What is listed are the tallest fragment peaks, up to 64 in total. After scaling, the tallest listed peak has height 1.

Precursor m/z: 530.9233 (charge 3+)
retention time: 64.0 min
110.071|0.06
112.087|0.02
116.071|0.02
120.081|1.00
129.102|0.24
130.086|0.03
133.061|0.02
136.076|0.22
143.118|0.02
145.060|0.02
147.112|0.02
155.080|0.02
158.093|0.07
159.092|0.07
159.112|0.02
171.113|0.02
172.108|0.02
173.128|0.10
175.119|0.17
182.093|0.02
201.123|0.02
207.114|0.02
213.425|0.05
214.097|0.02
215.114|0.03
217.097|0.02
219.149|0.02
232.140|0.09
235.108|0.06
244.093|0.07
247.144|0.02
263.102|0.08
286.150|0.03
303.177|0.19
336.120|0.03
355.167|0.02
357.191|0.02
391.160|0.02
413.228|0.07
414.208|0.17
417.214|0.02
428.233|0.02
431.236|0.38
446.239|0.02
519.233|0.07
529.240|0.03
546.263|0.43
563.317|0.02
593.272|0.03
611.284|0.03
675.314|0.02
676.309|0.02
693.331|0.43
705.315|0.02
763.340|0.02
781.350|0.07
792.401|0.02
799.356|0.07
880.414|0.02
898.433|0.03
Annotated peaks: 175.119 -> y1 +R, 232.140 -> y2 +G, 303.177 -> y3 +A, 431.236 -> y4 +Q, 546.263 -> y5 +D, 693.331 -> y6 +F, 792.401 -> y7 +V, 336.120 -> b3 +DGY, 611.284 -> b5 +KF, 799.356 -> b7 +TS, 898.433 -> b8 +V, 158.093 -> y1-NH3, 215.114 -> y2-NH3, 286.150 -> y3-NH3, 413.228 -> y4-H2O, 414.208 -> y4-NH3, 529.240 -> y5-NH3, 675.314 -> y6-H2O, 676.309 -> y6-NH3, 593.272 -> b5-H2O, 781.350 -> b7-H2O, 880.414 -> b8-H2O, 145.060 -> a2, 219.149 -> int(VF-CO), 235.108 -> int(FD-CO), 244.093 -> int(DQ), 247.144 -> int(VF), 263.102 -> int(FD), 391.160 -> int(FDQ), 112.087 -> imm R-NH3, 120.081 -> imm F, 136.076 -> imm Y
Candidates, best first:
1. DGYKFTSVFDQAGR [0.99]
PTMs: none
Chemical formula: C71H103N19O23
Precursor error: +0.4 ppm
Explained intensity: 80%
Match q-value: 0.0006
From protein: beta-N-acetylhexosaminidase (DPMN_001001, A0A9D4MGY9)
Residues: 294-307
Neutral mass: 1589.748 Da

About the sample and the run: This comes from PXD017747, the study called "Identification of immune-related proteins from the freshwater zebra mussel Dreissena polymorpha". Organism of origin: Dreissena polymorpha. Proteolytic enzyme: trypsin. Instrument = Q Exactive HF.